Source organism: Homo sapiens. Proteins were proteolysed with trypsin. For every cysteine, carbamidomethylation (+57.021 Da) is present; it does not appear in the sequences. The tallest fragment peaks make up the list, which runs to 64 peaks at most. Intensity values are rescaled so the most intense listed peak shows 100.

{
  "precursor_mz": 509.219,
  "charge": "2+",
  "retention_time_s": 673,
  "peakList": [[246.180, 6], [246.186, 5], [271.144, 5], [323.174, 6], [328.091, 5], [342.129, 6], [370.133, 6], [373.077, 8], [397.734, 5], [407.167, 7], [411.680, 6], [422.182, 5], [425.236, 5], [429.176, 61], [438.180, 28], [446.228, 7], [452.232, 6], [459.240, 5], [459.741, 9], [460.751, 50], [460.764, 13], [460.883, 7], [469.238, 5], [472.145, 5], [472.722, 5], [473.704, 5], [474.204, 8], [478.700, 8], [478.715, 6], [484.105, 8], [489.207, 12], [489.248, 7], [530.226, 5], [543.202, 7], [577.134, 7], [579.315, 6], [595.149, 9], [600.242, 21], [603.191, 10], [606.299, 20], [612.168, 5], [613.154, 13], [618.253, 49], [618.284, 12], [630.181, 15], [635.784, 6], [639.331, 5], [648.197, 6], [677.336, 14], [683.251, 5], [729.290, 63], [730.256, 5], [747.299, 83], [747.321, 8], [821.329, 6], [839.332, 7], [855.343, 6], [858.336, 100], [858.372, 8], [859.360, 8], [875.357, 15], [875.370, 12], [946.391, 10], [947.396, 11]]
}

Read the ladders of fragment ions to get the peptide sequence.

Converting the precursor at m/z 509.219 (2+) to neutral mass gives 1016.423 Da.

The y series goes from the C-terminus, and its starting value is water plus a proton (19.018):
y2 246.180: +227.162 = a gap that could be K + V
y3 489.207: +243.027 = Y(+79.97)
y4 618.253: +129.046 = E
y5 747.299: +129.046 = E
y6 875.357: +128.058 = Q
y7 946.391: +71.034 = A
Intact peptide (MH+) less the final y ion: 71.04 = A

Reading, N- to C-terminus: AAQEEY(ph)[227.162] (unresolved stretches are given as masses).

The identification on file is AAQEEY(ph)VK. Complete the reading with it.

The gap of 227.162 is VK, calculated 227.163.
Its calculated mass is 1016.422 Da, and the precursor gives 1016.423.

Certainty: 99%
Peak identities: {"y2": 246.180, "b3": 271.144, "internal EY(ph)": 373.077, "y6-18^2": 429.176, "y6^2": 438.180, "internal EY(ph)V": 472.145, "y7^2": 473.704, "y3": 489.207, "y4-18": 600.242, "y4": 618.253, "internal QEEY(ph)": 630.181, "y5-18": 729.290, "y5-17": 730.256, "y5": 747.299, "y6-17": 858.336, "y6": 875.357, "y7": 946.391, "y7 isotope": 947.396}